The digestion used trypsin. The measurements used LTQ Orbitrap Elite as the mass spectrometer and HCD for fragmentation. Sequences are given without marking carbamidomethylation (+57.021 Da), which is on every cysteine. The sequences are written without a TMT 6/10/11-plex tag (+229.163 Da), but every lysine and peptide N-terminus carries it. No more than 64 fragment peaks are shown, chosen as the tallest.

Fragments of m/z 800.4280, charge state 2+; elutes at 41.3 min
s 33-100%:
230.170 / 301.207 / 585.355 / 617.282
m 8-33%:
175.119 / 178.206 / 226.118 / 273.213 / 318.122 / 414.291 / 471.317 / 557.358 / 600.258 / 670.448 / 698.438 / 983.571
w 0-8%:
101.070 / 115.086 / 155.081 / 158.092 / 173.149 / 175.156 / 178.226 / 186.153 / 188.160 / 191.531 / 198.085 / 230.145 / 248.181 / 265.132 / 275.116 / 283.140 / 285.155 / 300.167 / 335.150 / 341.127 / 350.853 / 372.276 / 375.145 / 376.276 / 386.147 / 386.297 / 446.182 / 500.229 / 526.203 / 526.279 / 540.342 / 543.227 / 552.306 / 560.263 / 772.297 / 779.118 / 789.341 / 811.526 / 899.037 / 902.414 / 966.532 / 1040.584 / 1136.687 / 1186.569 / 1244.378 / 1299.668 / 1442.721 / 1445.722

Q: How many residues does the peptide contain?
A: Residues: 13.

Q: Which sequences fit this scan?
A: ALGNIIGDGPQCR
Reliability: firm, 99%
Other possibilities: n/a

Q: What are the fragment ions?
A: 101.070 [imm. Q] | 155.081 [internal GP] | 158.092 [y1-NH3] | 175.119 [y1] | 226.118 [internal PQ] | 230.170 [cleaved tag] | 273.213 [a1] | 283.140 [internal GPQ] | 285.155 [internal LGN] | 301.207 [b1] | 318.122 [y2-NH3] | 335.150 [y2] | 386.147 [internal PQC] | 386.297 [a2] | 414.291 [b2] | 446.182 [y3-NH3] | 471.317 [b3] | 543.227 [y4-NH3] | 557.358 [a4] | 560.263 [y4] | 585.355 [b4] | 600.258 [y5-NH3] | 617.282 [y5] | 670.448 [a5] | 698.438 [b5] | 772.297 [y7-NH3] | 789.341 [y7] | 811.526 [b6] | 902.414 [y8] | 966.532 [b8-NH3] | 983.571 [b8] | 1040.584 [b9] | 1186.569 [y11] | 1299.668 [y12]

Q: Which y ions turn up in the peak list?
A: y1, y2, y4, y5, y7, y8, y11 and y12.

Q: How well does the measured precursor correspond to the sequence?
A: Theory gives m/z 800.4274; the error is then +0.8 ppm.

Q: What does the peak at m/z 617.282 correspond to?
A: The signal at m/z 617.282 corresponds to y5, namely the last 5 residues (GPQCR), charge 1+.